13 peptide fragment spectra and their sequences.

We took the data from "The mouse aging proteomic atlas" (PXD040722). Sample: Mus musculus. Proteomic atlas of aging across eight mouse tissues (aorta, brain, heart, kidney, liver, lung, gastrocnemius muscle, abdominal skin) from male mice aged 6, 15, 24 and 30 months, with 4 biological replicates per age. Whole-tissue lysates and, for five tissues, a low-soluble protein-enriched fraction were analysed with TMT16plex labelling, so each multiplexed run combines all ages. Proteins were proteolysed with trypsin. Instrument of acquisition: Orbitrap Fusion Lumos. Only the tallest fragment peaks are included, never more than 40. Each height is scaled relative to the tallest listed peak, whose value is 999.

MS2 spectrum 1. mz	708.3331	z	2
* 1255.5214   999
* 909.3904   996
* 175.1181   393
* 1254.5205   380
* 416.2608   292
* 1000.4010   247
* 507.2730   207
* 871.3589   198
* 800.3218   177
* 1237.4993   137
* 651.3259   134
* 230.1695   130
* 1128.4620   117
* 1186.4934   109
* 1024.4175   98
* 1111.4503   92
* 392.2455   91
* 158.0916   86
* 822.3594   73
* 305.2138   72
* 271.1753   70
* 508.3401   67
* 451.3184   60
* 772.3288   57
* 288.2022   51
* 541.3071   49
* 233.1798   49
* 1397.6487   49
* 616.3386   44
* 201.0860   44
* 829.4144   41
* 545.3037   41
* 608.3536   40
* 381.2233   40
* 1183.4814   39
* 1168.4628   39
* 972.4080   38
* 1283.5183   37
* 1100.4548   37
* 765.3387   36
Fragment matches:
y1 +R 175.1181
y2 +L 288.2022
y3 +Q 416.2608
y4 +E 545.3037
y5 +A 616.3386
y6 +C[+45.9877] 765.3387
y7 +G 822.3594
y8 +S 909.3904
y9 +D 1024.4175
b1 +[+304.2071]-S 392.2455
b2 +D 507.2730
b4 +SG 651.3259
b5 +C[+45.9877] 800.3218
b6 +A 871.3589
b7 +E 1000.4010
b8 +Q 1128.4620
y1-NH3 158.0916
y2-NH3 271.1753
a5 772.3288
a7 972.4080
internal AE 201.0860
intact tag 305.2138
Rank 1: [+304.2071]-SDSGC[+45.9877]AEQLR
P(correct): 90%
Organism: Mus musculus

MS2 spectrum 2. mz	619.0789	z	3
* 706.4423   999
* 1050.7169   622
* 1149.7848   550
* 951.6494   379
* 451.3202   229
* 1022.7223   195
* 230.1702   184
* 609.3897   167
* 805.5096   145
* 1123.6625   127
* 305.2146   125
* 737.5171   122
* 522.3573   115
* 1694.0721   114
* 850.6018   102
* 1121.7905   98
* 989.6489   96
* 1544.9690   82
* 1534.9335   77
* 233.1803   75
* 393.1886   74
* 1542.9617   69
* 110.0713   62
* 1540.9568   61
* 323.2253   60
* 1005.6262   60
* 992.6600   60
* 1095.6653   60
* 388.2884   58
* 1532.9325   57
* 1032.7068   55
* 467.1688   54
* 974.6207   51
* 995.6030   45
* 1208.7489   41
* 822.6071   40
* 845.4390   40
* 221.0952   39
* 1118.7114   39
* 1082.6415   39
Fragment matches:
y1 +K(+304.21) 451.3202
y2 +A 522.3573
y3 +S 609.3897
y4 +P 706.4423
y5 +V 805.5096
y7 +TV 1005.6262
y8 +I 1118.7114
b1 +(+304.21)-K(+304.21) 737.5171
b2 +I 850.6018
b3 +T 951.6494
b4 +V 1050.7169
b5 +V 1149.7848
b4-H2O 1032.7068
a2 822.6071
a4 1022.7223
a5 1121.7905
intact tag 305.2146
Rank 1: (+304.21)-K(+304.21)ITVVPSAK(+304.21)
P(correct): 99%
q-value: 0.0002
Organism: Mus musculus
Residues the ladder does not order: none

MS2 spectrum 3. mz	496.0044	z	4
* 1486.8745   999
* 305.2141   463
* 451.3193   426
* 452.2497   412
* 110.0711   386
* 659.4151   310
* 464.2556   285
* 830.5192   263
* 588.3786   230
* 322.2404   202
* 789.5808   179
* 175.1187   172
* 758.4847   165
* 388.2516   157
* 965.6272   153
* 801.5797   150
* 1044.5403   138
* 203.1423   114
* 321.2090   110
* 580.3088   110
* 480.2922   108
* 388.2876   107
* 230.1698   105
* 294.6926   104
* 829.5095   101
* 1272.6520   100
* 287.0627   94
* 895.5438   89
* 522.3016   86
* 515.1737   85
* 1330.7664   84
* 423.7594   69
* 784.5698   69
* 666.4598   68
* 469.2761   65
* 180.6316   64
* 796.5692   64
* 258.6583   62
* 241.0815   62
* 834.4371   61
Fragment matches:
y1 +K[+304.2071] 451.3193
y2 +H 588.3786
y2++ 294.6926
y3 +A 659.4151
y4 +V 758.4847
y5 +H 895.5438
y6 +C[+45.9877] 1044.5403
y8 +DL 1272.6520
b1 +[+304.2071]-M[+15.9949] 452.2497
b2 +Q 580.3088
internal DLC[+45.9877]H 515.1737
Imm-H 110.0711
intact tag 305.2141
Rank 1: [+304.2071]-M[+15.9949]QEDLC[+45.9877]HVAHK[+304.2071]
P(correct): 90%

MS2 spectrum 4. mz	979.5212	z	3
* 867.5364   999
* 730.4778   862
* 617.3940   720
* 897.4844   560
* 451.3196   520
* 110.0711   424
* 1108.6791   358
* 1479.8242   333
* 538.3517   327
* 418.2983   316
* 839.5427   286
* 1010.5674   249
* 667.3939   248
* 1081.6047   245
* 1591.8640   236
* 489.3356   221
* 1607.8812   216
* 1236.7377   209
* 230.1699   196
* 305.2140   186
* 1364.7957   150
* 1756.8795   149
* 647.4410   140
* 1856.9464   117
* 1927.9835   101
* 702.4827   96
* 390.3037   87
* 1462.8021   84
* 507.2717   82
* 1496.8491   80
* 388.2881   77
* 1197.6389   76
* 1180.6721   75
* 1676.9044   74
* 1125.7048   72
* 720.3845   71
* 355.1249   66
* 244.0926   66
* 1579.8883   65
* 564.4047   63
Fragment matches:
y1 +K[+304.2071] 451.3196
y2 +S 538.3517
y3 +E 667.3939
y5 +TE 897.4844
y6 +I 1010.5674
y7 +A 1081.6047
y8 +V 1180.6721
b1 +[+304.2071]-L 418.2983
b2 +A 489.3356
b3 +Q 617.3940
b4 +I 730.4778
b5 +H 867.5364
b7 +IQ 1108.6791
b8 +Q 1236.7377
b9 +Q 1364.7957
b10 +D 1479.8242
b11 +Q 1607.8812
b12 +C[+45.9877] 1756.8795
b10-NH3 1462.8021
a1 390.3037
a4 702.4827
a5 839.5427
a11 1579.8883
internal QD 244.0926
Imm-H 110.0711
intact tag 305.2140
Rank 1: [+304.2071]-LAQIHIQQQDQC[+45.9877]VAITEESK[+304.2071]
P(correct): 90%
Organism: Mus musculus

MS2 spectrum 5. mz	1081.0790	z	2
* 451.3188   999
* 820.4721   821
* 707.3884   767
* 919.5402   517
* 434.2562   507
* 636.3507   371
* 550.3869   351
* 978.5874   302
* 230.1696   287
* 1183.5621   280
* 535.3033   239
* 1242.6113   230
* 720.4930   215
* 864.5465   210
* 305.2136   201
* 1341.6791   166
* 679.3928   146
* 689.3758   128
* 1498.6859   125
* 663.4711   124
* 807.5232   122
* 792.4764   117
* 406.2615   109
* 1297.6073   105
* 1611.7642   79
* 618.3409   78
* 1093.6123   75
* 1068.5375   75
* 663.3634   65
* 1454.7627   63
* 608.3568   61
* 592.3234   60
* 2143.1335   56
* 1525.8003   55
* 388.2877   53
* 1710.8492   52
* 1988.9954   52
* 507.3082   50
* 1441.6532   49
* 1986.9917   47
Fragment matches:
y1 +K[+304.2071] 451.3188
y2 +V 550.3869
y3 +I 663.4711
y4 +G 720.4930
y5 +S 807.5232
b10 1441.6532
b11 +G 1498.6859
b12 +I 1611.7642
intact tag 305.2136
Rank 1: [+304.2071]-QINC[+45.9877]EVTESSGIVK[+304.2071]
P(correct): 90%
Organism: Mus musculus

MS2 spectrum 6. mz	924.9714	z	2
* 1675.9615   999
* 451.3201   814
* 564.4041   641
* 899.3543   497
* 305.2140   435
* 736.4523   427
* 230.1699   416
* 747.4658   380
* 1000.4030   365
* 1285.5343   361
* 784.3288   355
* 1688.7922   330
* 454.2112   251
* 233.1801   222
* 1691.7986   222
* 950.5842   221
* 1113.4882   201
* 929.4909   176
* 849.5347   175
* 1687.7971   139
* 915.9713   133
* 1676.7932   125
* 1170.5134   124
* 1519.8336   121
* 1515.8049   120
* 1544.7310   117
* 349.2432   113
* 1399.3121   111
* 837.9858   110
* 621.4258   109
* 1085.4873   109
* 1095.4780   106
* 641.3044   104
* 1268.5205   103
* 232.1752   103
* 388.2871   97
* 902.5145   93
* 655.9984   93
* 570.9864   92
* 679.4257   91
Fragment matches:
y1 +K[+304.2071] 451.3201
y2 +L 564.4041
y3 +D 679.4257
y4 +G 736.4523
y5 +I 849.5347
y6 +T 950.5842
b1 +[+304.2071]-C[+45.9877] 454.2112
b4 +NTD 784.3288
b5 +D 899.3543
b6 +T 1000.4030
b7 +I 1113.4882
b8 +G 1170.5134
b9 +D 1285.5343
b7-H2O 1095.4780
b9-NH3 1268.5205
a3 641.3044
a7 1085.4873
parent-H2O++ 915.9713
intact tag 305.2140
Rank 1: [+304.2071]-C[+45.9877]NTDDTIGDLK[+304.2071]
P(correct): 90%

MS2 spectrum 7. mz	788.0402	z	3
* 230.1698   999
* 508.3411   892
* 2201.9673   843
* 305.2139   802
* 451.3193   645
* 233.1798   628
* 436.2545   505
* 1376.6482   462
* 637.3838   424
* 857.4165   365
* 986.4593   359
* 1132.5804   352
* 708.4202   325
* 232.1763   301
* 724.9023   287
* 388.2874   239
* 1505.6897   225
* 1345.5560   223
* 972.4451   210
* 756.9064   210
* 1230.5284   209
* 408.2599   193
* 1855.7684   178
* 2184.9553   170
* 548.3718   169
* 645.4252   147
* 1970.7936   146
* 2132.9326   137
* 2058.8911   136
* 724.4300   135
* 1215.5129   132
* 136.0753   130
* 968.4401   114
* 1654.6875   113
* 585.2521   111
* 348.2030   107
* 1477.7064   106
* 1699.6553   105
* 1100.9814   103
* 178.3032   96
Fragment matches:
y1 +K[+304.2071] 451.3193
y2 +G 508.3411
y3 +E 637.3838
y4 +A 708.4202
y5 +C[+45.9877] 857.4165
y6 +E 986.4593
y8 +ED 1230.5284
y9 +D 1345.5560
b1 +[+304.2071]-M 436.2545
b2 +C[+45.9877] 585.2521
b4 +K[+304.2071]D 1132.5804
b6 +ED 1376.6482
b7 +E 1505.6897
b8 +C[+45.9877] 1654.6875
y6-H2O 968.4401
a1 408.2599
intact tag 305.2139
Rank 1: [+304.2071]-MC[+45.9877]K[+304.2071]DEDEC[+45.9877]AEGK[+304.2071]
P(correct): 90%
Organism: Mus musculus

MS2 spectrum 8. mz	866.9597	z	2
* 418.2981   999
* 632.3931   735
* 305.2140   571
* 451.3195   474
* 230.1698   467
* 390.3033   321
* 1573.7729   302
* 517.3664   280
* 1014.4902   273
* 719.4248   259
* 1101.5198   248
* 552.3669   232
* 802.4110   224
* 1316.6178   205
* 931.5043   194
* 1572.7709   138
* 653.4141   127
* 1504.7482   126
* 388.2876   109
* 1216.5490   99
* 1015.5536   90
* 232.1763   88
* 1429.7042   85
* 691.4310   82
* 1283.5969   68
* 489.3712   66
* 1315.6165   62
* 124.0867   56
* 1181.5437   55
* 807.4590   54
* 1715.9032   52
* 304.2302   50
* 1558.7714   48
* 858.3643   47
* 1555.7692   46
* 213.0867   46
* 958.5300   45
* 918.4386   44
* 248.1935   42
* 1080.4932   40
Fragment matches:
y1 +K[+304.2071] 451.3195
y2 +T 552.3669
y3 +T 653.4141
y4 +C[+45.9877] 802.4110
y6 +PD 1014.4902
y7 +S 1101.5198
y8 +D 1216.5490
y9 +V 1315.6165
b1 +[+304.2071]-L 418.2981
b2 +V 517.3664
b3 +D 632.3931
b4 +S 719.4248
b6 +PD 931.5043
b7 +C[+45.9877] 1080.4932
b8 +T 1181.5437
a1 390.3033
a2 489.3712
a4 691.4310
internal PD 213.0867
intact tag 305.2140
Rank 1: [+304.2071]-LVDSPDC[+45.9877]TTK[+304.2071]
P(correct): 90%
Organism: Mus musculus

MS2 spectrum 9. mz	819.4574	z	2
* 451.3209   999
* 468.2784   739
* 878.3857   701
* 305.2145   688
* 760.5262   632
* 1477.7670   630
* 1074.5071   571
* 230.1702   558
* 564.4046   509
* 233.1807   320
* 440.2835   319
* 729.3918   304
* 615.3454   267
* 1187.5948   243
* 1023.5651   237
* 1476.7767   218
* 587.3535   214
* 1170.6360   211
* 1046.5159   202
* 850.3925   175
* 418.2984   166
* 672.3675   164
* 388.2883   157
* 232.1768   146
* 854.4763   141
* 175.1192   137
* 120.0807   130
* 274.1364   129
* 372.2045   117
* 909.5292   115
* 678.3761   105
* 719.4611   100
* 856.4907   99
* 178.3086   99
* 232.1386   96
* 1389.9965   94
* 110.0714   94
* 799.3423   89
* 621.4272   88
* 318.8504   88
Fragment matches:
y1 +K[+304.2071] 451.3209
y2 +I 564.4046
y4 +PV 760.5262
y5 +C[+45.9877] 909.5292
y7 +GG 1023.5651
y8 +F 1170.6360
b1 +[+304.2071]-Y 468.2784
b2 +F 615.3454
b3 +G 672.3675
b4 +G 729.3918
b5 +C[+45.9877] 878.3857
b7 +PV 1074.5071
b8 +I 1187.5948
a1 440.2835
a2 587.3535
a5 850.3925
a7 1046.5159
Imm-F 120.0807
intact tag 305.2145
Rank 1: [+304.2071]-YFGGC[+45.9877]PVIK[+304.2071]
P(correct): 90%

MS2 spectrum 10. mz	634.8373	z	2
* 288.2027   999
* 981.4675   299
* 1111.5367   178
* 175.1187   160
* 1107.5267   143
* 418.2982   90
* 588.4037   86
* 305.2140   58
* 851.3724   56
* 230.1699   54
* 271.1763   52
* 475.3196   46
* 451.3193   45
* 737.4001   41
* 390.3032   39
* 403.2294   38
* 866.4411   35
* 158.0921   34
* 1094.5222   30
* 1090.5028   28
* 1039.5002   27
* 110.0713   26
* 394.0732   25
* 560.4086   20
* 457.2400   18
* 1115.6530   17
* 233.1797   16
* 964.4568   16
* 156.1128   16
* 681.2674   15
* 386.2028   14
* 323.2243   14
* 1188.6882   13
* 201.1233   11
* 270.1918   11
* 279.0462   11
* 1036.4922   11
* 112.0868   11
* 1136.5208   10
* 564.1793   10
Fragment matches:
y1 +R 175.1187
y2 +L 288.2027
y3 +D 403.2294
y5 +C[+45.9877]E 681.2674
y7 +GL 851.3724
b1 +[+304.2071]-L 418.2982
b2 +G 475.3196
b3 +L 588.4037
b4 +C[+45.9877] 737.4001
b5 +E 866.4411
b6 +D 981.4675
y1-NH3 158.0921
y2-H2O 270.1918
y2-NH3 271.1763
y3-NH3 386.2028
a1 390.3032
a3 560.4086
internal C[+45.9877]E 279.0462
internal C[+45.9877]ED 394.0732
Imm-R-NH3 112.0868
intact tag 305.2140
Rank 1: [+304.2071]-LGLC[+45.9877]EDLR
P(correct): 90%
Organism: Mus musculus

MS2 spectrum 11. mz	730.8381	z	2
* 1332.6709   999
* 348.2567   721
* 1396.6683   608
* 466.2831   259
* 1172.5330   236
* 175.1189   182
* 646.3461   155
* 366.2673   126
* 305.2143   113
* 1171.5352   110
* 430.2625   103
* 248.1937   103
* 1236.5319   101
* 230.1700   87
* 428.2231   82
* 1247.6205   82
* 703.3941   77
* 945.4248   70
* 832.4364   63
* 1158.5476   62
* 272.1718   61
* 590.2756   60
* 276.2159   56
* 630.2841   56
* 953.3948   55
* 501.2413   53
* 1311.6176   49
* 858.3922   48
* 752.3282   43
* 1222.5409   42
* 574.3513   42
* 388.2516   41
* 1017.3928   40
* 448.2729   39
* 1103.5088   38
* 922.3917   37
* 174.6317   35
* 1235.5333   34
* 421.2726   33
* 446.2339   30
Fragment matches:
y1 +R 175.1189
y7 922.3917
b7 1171.5352
y4-CH4SO 501.2413
y5-CH4SO 630.2841
y7-CH4SO 858.3922
y8-CH4SO 945.4248
b3-CH4SO 574.3513
b4-CH4SO 703.3941
b5-CH4SO 832.4364
intact tag 305.2143
Rank 1: (+304.21)-M(+15.99)SVEEQM(+15.99)DR
P(correct): 90%
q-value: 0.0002
Organism: Mus musculus
Residues the ladder does not order: M1-S2, V3-M7

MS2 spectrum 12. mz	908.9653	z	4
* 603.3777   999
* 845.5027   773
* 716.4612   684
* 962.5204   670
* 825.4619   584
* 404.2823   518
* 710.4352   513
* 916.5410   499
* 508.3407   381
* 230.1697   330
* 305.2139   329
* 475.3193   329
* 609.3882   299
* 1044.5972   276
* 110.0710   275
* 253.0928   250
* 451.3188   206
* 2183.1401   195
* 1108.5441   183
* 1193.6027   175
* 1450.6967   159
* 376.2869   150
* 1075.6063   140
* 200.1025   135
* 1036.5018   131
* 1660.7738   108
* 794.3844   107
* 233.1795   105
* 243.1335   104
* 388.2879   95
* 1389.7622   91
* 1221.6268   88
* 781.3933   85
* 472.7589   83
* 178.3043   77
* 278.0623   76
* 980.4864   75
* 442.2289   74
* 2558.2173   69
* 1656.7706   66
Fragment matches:
y1 +K[+304.2071] 451.3188
y2 +G 508.3407
y3 +T 609.3882
y4 +T 710.4352
y5 +D 825.4619
y6 +H 962.5204
y7 +I 1075.6063
y10 +SVQ 1389.7622
y14 2183.1401
b1 +[+304.2071]-V 404.2823
b2 +A 475.3193
b3 +Q 603.3777
b4 +L 716.4612
b5 +E 845.5027
b6 +A 916.5410
b7 +Q 1044.5972
b8 +C[+45.9877] 1193.6027
b10 +QE 1450.6967
b17 2558.2173
y6-H2O++ 472.7589
a1 376.2869
internal AQ 200.1025
internal LE 243.1335
internal HD 253.0928
internal QC[+45.9877] 278.0623
internal AQLE 442.2289
internal PC[+45.9877]K[+304.2071]D 794.3844
internal PC[+45.9877]K[+304.2071]DSV 980.4864
Imm-H 110.0710
intact tag 305.2139
Rank 1: [+304.2071]-VAQLEAQC[+45.9877]QEPC[+45.9877]K[+304.2071]DSVQIHDTTGK[+304.2071]
P(correct): 90%
Organism: Mus musculus

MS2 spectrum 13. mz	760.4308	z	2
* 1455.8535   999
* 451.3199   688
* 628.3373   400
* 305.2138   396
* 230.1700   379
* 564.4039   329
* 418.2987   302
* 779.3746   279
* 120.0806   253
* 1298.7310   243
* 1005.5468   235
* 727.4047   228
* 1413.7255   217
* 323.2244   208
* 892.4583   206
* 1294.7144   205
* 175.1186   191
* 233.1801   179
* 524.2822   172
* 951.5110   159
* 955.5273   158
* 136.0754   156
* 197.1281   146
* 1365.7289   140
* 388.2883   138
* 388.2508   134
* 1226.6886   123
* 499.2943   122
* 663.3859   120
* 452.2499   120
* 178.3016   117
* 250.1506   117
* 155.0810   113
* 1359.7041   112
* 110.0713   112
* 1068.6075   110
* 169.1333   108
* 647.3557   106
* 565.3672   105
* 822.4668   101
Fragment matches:
y1 +K[+304.2071] 451.3199
y2 +L 564.4039
y5 +C[+45.9877]EI 955.5273
y6 +L 1068.6075
b1 +[+304.2071]-M[+15.9949] 452.2499
b4-CH4SO 779.3746
b5-CH4SO 892.4583
b6-CH4SO 1005.5468
intact tag 305.2138
Rank 1: [+304.2071]-M[+15.9949]LC[+45.9877]EILK[+304.2071]
P(correct): 90%
Organism: Mus musculus